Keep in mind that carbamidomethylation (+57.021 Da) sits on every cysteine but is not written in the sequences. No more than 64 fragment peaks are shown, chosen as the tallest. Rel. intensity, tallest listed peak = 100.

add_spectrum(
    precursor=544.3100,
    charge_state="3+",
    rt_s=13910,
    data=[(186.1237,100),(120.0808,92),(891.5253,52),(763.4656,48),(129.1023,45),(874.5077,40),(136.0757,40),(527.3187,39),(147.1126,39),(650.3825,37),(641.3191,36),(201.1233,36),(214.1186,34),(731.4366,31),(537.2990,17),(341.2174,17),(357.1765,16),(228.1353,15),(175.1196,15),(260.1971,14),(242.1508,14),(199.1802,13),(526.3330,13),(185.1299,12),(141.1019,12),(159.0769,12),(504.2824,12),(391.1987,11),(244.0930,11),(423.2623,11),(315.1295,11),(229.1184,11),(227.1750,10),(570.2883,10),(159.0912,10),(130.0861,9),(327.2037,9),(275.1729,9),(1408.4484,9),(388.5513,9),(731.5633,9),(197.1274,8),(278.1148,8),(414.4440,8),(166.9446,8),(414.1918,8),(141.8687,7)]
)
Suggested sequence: NVLDQAVQIINYIK
Confidence: 0.99
Close rivals: none
Precursor mass error: -0.5 ppm
Intensity explained: 70%
From protein: Zinc finger BED domain-containing protein 5 (ZBED5, Q49AG3)
Protein's organism: Homo sapiens
Precursor neutral mass: 1629.908 Da
Labelled peaks: [(147.1126, "y1"), (260.1971, "y2"), (423.2623, "y3"), (537.2990, "y4"), (650.3825, "y5"), (763.4656, "y6"), (891.5253, "y7"), (214.1186, "b2"), (327.2037, "b3"), (570.2883, "b5"), (641.3191, "b6"), (129.1023, "y1-18"), (130.0861, "y1-17"), (874.5077, "y7-17"), (186.1237, "a2"), (199.1802, "internal-II-28"), (201.1233, "internal-LD-28"), (227.1750, "internal-II"), (228.1353, "internal-VQ"), (229.1184, "internal-LD"), (242.1508, "internal-QI"), (244.0930, "internal-DQ"), (278.1148, "internal-NY"), (315.1295, "internal-DQA"), (341.2174, "internal-VQI"), (357.1765, "internal-LDQ"), (391.1987, "internal-INY"), (504.2824, "internal-IINY"), (136.0757, "imm(Y)")]

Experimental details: The origin of the sample is Homo sapiens. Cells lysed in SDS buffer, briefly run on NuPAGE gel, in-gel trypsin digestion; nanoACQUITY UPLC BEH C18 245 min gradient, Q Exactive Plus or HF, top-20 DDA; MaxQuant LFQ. Recorded for this sample: strain: OVISE; material: cultured cells; genotype: ARID1A mutant with tet-inducible wild-type ARID1A; treatment: vehicle (DMSO); time: 96 h; medium: RPMI 1640 with 10% fetal calf serum. Proteolytic enzyme: trypsin. Fragmentation: HCD.